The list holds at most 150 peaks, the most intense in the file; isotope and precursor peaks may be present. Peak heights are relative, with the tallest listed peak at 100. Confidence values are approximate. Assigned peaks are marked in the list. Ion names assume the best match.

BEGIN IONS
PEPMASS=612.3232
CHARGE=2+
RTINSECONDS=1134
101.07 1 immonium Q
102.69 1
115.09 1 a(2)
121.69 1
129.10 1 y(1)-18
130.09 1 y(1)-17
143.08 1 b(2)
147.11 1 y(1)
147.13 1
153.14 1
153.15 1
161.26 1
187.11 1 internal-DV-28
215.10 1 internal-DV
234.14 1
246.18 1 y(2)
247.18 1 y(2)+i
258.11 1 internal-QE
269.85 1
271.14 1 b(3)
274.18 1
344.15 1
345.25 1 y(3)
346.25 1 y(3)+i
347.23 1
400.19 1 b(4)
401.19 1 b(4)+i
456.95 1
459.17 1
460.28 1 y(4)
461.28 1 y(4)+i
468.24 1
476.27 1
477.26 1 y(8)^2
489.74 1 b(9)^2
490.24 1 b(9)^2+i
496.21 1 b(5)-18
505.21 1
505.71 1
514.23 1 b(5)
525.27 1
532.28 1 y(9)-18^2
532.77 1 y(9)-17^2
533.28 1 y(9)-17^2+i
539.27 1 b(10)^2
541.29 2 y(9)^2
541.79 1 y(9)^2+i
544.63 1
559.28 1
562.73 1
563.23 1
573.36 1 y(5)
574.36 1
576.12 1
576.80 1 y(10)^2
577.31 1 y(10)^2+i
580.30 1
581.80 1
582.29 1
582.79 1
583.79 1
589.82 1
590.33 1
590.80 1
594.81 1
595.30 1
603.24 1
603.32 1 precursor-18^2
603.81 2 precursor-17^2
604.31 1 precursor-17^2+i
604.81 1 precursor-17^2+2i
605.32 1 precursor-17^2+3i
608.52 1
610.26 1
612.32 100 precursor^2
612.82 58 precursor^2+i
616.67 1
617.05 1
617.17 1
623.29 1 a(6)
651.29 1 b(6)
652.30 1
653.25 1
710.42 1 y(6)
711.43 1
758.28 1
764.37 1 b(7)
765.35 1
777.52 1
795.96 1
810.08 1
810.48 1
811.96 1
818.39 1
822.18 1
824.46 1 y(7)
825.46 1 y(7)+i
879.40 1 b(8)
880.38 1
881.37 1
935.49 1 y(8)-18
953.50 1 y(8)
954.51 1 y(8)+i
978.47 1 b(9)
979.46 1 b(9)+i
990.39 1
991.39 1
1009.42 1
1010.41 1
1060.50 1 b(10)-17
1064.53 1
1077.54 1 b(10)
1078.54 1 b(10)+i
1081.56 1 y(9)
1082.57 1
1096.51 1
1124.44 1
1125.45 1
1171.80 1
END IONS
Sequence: AAQENHIDVVK (confidence 99%)
Chemical formula: C52H86N16O18
Theoretical neutral mass: 1222.6306 Da
Precursor mass error: +1.0 ppm
Intensity explained: 97%
Order not shown by the fragments: none

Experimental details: Sample conditions: run type: standard. For these spectra the fragmentation method was HCD. Material: synthetic peptides.